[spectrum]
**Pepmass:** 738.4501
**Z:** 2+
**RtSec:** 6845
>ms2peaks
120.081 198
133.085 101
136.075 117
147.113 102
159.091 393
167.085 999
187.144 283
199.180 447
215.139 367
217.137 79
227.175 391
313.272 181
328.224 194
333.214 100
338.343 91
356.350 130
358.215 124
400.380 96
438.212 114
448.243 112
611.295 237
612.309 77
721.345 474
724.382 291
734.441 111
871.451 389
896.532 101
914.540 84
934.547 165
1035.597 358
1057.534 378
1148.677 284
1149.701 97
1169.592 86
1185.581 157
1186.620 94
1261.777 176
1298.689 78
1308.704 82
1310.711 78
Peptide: TLLLTSLFLWIR, 0.90
Modifications: none | Molecular formula: C73H118N16O16 | Theoretical neutral mass: 1474.8912 Da | Precursor mass error: -3.7 ppm | Explained intensity: 30% | Cleavages seen: 5 of 11 | From protein: NADH-ubiquinone oxidoreductase chain 1 (MT-ND1, P03886) | Residues: 263-274 | Stretches of unproven order: T1-L2, S6-L7, F8-R12
Annotated peaks: 159.091 imm. W, 215.139 b2, 1035.597 y8, 1148.677 y9, 187.144 a2, 120.081 imm. F, 328.224 b3, 1261.777 y10, 934.547 y7, 734.441 y5
Probable second peptide in the scan: IIMIGTLTALQWFIYDSVK (3+, m/z 738.07): 147.113 y1, 227.175 b2, 333.214 y3, 358.215 b3, 448.243 y4, 724.382 y6, 871.451 y7, 914.540 b9, 1057.534 y8

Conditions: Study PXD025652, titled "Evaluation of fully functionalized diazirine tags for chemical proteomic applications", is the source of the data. The sample derives from Homo sapiens. The digestion used trypsin. Mass spectrometer Orbitrap Fusion Lumos, fragmentation HCD.